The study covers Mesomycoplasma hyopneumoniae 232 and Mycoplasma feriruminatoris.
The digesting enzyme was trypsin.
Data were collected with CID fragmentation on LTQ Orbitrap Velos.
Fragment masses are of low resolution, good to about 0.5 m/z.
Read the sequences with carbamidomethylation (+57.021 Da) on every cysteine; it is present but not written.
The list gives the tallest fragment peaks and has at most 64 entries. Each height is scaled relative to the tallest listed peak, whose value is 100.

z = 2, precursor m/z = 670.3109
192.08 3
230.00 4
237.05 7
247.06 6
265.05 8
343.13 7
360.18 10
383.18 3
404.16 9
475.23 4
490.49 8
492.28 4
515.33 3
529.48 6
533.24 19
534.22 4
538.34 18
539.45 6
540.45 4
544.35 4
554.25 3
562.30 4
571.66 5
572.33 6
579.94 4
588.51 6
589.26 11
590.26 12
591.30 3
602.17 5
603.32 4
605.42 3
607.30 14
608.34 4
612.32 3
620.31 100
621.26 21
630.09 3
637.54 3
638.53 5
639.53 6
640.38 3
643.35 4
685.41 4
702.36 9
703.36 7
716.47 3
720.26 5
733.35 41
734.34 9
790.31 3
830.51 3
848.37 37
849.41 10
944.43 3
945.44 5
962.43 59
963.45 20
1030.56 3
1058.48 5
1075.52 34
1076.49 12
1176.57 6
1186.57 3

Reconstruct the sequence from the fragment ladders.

The 2+ precursor at m/z 670.3109 corresponds to a neutral mass of 1338.607 Da.

y ions, from the C-terminus, starting at water plus a proton (19.018):
y 404.16: +385.14 = a gap that this step does not resolve
y 533.24: +129.08 = E
y 620.31: +87.07 = S
y 733.35: +113.04 = L/I
y 848.37: +115.02 = D
y 962.43: +114.06 = N
y 1075.52: +113.09 = L/I
y 1176.57: +101.05 = T
Interval from the last y ion to the full peptide (MH+): 163.04 = Y

b ladder from the N-terminus, baseline proton = 1.007:
b2 265.05: +264.04 = a gap that may be T + Y (this step gives no order)
b4 492.28: +227.23 = a gap that may be A + R, or K/Q + V, or L/I + N (this step gives no order)
b5 607.30: +115.02 = D
b6 720.26: +112.96 = L/I

That gives YTLNDLSE[385.14]; these steps do not settle the rest. L stands for leucine or isoleucine, which have the same mass.

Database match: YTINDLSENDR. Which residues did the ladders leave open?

385.14 = NDR (calculated 385.171)
Its calculated mass is 1338.605 Da, and the precursor gives 1338.607.

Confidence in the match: 99%
Marked peaks: y3+ at 404.16, y4+ at 533.24, y5+ at 620.31, y6+ at 733.35, y7+ at 848.37, y8+ at 962.43, y9+ at 1075.52, y9++ at 538.34, y10+ at 1176.57, b2+ at 265.05, b4+ at 492.28, b5+ at 607.30, b6+ at 720.26, y4-H2O+ at 515.33, y5-H2O+ at 602.17, y8-H2O+ at 944.43, y8-NH3+ at 945.44, y9-NH3+ at 1058.48, b2-H2O+ at 247.06, b3-H2O+ at 360.18, b4-NH3+ at 475.23, b5-H2O+ at 589.26, b5-NH3+ at 590.26, b6-H2O+ at 702.36, b7-NH3+ at 790.31, a2+ at 237.05, y4+ isotope at 534.22, b5-NH3+ isotope at 591.30, b5+ isotope at 608.34, y5+ isotope at 621.26, y6+ isotope at 734.34, y7+ isotope at 849.41, y8+ isotope at 963.45, y9+ isotope at 1076.49